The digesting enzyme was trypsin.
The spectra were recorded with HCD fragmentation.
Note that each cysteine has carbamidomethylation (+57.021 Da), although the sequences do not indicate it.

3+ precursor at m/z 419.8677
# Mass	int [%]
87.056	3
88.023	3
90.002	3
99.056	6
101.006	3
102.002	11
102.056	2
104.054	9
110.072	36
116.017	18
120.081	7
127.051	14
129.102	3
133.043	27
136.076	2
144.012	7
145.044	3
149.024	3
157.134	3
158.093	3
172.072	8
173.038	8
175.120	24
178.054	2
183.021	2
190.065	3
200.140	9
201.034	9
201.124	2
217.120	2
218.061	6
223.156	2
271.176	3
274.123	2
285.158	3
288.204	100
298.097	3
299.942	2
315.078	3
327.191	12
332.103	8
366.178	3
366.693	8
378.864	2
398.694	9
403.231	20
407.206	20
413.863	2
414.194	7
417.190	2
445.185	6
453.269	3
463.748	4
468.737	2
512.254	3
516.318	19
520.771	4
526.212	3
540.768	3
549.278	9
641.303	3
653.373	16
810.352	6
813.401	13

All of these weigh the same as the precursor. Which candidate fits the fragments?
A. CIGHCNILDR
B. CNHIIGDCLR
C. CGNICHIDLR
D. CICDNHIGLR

The peptide is CGNICHIDLR (C).

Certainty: 0.99
Ion assignments: 288.20 [y2], 110.07 [imm(H)], 133.04 [a1], 175.12 [y1], 403.23 [y3], 407.21 [y6++], 516.32 [y4], 653.37 [y5], 813.40 [y6], 327.19 [y5++], 549.28 [y9++], 398.69 [y6-NH3++], 332.10 [b3], 172.07 [int(GN)], 414.19 [precursor-NH3+++], 445.19 [b4], 218.06 [b2], 463.75 [y7++], 520.77 [y8++], 526.21 [int(CHID)], 366.18 [int(HID)], 298.10 [int(CH)], 315.08 [b3-NH3], 540.77 [y9-NH3++], 87.06 [imm(N)], 158.09 [y1-NH3], 285.16 [int(GNI)], 190.07 [a2], 271.18 [y2-NH3], 512.25 [y8-NH3++], 274.12 [int(IC)], 413.86 [precursor-H2O+++], 417.19 [a4]